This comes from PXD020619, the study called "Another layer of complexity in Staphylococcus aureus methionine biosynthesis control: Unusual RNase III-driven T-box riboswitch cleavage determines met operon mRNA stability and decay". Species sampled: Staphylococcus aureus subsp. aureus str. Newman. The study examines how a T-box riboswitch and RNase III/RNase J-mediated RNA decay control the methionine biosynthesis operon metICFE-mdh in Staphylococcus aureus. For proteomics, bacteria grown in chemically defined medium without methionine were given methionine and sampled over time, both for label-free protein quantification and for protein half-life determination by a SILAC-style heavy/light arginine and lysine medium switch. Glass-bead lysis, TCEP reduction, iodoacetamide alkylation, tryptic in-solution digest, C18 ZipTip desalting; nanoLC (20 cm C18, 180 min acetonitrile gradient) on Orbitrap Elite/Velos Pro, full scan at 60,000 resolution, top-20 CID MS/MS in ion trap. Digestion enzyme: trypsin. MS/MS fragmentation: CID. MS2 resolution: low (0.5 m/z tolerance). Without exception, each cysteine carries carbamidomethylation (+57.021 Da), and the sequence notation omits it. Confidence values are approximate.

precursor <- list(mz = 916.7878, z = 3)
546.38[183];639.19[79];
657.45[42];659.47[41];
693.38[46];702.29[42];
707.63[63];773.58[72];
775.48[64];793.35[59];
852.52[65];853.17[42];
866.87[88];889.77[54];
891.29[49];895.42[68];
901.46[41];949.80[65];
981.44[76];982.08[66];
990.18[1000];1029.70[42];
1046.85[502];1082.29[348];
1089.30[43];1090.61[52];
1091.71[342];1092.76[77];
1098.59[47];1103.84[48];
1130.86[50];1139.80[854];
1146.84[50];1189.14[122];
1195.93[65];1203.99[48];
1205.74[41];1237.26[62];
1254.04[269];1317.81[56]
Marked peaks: y5 (693.38), y9 (1091.71), y11 (1317.81), y11 2+ (659.47), y15 2+ (852.52), y17 2+ (990.18), y18 2+ (1046.85), y19 2+ (1082.29), y20 2+ (1139.80), y21 2+ (1189.14), y22 2+ (1254.04), b6 (657.45), y9 2+ or y4-H2O (546.38), y9 isotope (1092.76)
Top candidate: EIEVDAICDGETVIIPGIMEHIER[Label:13C(6)15N(4)]
Reliability: 90%
Could also be: none close
PTMs: a heavy SILAC label on R24
Molecular formula: C111[13C]6H192N26[15N]4O41S2
Calculated mass: 2747.3385 Da
Mass error: +1.1 ppm
Share of listed intensity explained: 73%
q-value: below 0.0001
Protein's organism: Staphylococcus aureus
Observed mass: 2747.342 Da
Order not shown by the fragments: E1-I2, C8-D9, G10-V13, P16-M19, E20-R24